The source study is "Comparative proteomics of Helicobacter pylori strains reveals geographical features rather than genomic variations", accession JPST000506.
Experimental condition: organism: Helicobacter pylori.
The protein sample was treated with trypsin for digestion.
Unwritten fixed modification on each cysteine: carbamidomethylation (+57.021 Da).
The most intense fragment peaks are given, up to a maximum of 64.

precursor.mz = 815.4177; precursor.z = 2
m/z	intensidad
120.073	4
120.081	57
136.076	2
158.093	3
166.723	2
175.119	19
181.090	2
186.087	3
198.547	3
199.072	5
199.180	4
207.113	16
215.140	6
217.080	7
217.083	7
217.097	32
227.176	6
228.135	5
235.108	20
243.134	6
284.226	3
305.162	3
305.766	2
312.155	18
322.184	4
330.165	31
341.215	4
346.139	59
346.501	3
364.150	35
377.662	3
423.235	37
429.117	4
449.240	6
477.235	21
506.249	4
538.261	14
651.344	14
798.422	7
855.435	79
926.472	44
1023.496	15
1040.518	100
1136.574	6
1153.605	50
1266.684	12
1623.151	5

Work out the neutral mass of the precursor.
It comes to 1628.821 Da, via (m/z − 1.00728) × 2.

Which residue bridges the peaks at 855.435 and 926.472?
Between the peaks lies a gap of 71.037, matching alanine (A), for which the residue mass is 71.037.

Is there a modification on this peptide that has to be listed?
No.

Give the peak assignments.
{"1040.518": "y9", "855.435": "y7", "346.139": "b3-H2O", "120.081": "immonium F", "1153.605": "y10", "926.472": "y8", "423.235": "y3", "364.150": "b3", "217.097": "b2-H2O", "330.165": "SEL internal", "477.235": "b4", "235.108": "b2", "175.119": "y1", "312.155": "SEL-H2O internal", "207.113": "a2", "1023.496": "y9-NH3", "538.261": "y4", "651.344": "y5", "1266.684": "y11", "798.422": "y6", "217.083": "SE internal", "243.134": "EL internal", "215.140": "EL-CO internal", "449.240": "a4", "1136.574": "y10-NH3", "227.176": "LL internal", "228.135": "LN internal", "199.072": "SE-H2O internal", "322.184": "y2", "199.180": "LL-CO internal", "186.087": "NA internal", "305.162": "y2-NH3", "158.093": "y1-NH3"}

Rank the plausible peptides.
FSELLNAGFIDTFR [99%]